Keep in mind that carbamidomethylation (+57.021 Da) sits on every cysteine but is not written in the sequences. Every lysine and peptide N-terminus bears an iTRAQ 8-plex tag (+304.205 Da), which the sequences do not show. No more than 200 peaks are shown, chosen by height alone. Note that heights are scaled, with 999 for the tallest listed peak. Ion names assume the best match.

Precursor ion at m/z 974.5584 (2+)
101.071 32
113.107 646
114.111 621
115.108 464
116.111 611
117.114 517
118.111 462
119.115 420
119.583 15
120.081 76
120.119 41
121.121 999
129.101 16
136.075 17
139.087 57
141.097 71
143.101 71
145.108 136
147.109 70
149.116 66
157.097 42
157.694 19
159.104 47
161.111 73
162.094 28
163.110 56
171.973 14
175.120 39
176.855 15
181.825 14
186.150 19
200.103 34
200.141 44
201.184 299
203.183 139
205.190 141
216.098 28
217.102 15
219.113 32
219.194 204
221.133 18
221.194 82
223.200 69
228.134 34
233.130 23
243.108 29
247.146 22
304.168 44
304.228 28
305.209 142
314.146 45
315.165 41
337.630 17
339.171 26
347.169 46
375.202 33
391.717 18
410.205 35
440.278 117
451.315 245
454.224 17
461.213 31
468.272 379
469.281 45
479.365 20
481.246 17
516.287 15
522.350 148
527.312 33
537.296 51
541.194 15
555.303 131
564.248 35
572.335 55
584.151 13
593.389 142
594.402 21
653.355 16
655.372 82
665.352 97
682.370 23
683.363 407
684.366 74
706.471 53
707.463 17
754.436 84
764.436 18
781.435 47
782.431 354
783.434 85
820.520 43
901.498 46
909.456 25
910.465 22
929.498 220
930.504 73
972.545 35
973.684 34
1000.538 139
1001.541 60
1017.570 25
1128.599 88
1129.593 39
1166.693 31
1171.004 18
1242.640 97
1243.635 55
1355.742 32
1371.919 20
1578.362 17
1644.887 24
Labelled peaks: 451.32 (y1+) | 522.35 (y2+) | 593.39 (y3+) | 706.47 (y4+) | 820.52 (y5+) | 1166.69 (y8+) | 468.27 (b1+) | 555.30 (b2+) | 683.36 (b3+) | 782.43 (b4+) | 929.50 (b5+) | 1000.54 (b6+) | 1128.60 (b7+) | 1242.64 (b8+) | 1355.74 (b9+) | 537.30 (b2-H2O+) | 665.35 (b3-H2O+) | 764.44 (b4-H2O+) | 440.28 (a1+) | 527.31 (a2+) | 655.37 (a3+) | 754.44 (a4+) | 901.50 (a5+) | 972.55 (a6+) | 200.10 (int AQ) | 216.10 (int SQ) | 219.11 (int FA) | 228.13 (int QV) | 243.11 (int QN) | 314.15 (int AQN) | 315.17 (int SQV) | 347.17 (int FAQ) | 375.20 (int QVF) | 461.21 (int FAQN) | 101.07 (Imm-Q) | 136.08 (Imm-Y) | 305.21 (whole tag) | 113.11 (tag reporter) | 114.11 (tag reporter) | 115.11 (tag reporter) | 116.11 (tag reporter) | 117.11 (tag reporter) | 118.11 (tag reporter) | 119.12 (tag reporter) | 120.12 (tag reporter) | 121.12 (tag reporter) | 684.37 (b3+ M+1) | 783.43 (b4+ M+1) | 930.50 (b5+ M+1) | 1001.54 (b6+ M+1) | 1129.59 (b7+ M+1) | 1243.64 (b8+ M+1)
Sequences that fit:
- YSQVFAQNIAAK | almost certain, 99%
Modifications: only the fixed ones; Chemical formula: C75[13C]14H142N22[15N]2O24; Calculated mass: 1947.1039 Da; Protein's organism: Phaeodactylum tricornutum; Observed mass: 1947.102 Da

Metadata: The sample derives from Phaeodactylum tricornutum. The sample: material: cells. The digestion used trypsin. The mass spectrometer used for acquisition was LTQ Orbitrap Velos.